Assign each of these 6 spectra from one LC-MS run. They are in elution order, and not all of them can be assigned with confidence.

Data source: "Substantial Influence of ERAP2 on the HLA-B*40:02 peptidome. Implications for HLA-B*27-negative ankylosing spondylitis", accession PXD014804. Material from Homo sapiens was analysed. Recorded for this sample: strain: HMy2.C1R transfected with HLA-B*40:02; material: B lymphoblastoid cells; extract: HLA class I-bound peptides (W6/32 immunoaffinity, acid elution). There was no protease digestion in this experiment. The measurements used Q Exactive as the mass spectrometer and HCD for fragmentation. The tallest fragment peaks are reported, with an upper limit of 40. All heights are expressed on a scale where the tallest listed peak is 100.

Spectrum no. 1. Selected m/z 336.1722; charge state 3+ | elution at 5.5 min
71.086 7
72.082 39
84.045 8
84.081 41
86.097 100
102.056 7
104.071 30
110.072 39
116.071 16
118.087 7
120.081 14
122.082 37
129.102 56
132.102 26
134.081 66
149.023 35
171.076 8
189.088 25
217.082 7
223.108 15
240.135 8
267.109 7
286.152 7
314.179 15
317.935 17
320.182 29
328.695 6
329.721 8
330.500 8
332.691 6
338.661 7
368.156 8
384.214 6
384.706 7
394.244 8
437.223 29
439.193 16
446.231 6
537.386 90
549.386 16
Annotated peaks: none
Sequence: none found

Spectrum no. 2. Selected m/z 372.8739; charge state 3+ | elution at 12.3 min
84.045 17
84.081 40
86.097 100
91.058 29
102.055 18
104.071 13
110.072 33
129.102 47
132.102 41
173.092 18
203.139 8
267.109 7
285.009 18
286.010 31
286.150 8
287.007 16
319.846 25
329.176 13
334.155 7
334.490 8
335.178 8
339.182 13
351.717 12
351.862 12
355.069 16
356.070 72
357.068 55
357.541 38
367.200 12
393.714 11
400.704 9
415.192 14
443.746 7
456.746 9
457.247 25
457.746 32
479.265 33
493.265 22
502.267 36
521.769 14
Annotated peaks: 84.045: E-H2O immonium | 84.081: K-NH3 immonium | 86.097: L/I immonium | 102.055: E immonium | 132.102: y1 | 203.139: y2 | 286.150: b2 | 351.717: y6²⁺ | 367.200: p-NH3³⁺ | 393.714: b6²⁺ | 415.192: b3 | 457.746: b7²⁺ | 493.265: b8²⁺
Sequence: REESRKQAL, probability 85% / something unlisted, probability 15%

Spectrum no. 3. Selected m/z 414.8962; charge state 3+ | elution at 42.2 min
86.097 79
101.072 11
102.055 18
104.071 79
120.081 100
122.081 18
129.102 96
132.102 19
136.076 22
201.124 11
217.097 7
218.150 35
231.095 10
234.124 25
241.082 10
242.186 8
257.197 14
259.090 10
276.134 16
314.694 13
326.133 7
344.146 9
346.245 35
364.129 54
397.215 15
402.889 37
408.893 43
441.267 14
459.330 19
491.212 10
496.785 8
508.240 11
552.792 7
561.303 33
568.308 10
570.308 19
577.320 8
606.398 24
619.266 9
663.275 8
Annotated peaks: none
Sequence: unassigned

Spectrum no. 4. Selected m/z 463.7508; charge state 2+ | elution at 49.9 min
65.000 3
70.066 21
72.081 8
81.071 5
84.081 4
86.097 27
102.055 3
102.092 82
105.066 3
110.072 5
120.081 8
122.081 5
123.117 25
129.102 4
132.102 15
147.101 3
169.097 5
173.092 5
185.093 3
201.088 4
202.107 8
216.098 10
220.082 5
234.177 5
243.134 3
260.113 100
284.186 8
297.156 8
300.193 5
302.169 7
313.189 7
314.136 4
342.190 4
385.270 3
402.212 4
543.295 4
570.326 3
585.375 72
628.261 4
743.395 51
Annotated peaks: none
Sequence: unidentified

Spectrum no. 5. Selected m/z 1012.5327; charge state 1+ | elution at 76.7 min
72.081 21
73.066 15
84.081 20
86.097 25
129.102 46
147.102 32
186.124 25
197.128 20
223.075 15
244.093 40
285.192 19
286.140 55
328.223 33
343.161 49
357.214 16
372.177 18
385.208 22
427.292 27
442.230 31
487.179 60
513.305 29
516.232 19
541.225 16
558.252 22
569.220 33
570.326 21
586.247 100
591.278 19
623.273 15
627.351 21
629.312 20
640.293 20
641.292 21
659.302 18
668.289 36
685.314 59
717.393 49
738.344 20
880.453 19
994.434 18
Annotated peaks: 72.081: V immonium | 86.097: L/I immonium | 244.093: b2 | 328.223: y3 | 343.161: int NEV | 427.292: y4 | 442.230: int NEVV | 487.179: b4 | 558.252: a5 | 569.220: b5-NH3 | 586.247: b5 | 668.289: b6-NH3 | 685.314: b6
Sequence: NENEVVPVL, probability 90%

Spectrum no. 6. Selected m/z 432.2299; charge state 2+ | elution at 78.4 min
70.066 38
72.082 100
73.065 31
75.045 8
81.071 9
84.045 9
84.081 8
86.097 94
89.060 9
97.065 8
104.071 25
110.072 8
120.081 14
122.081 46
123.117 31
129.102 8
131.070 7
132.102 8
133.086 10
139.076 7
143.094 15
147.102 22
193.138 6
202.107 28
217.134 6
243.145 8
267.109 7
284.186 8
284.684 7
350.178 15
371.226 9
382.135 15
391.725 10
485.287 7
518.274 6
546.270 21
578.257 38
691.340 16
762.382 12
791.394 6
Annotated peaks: none
Sequence: no reliable match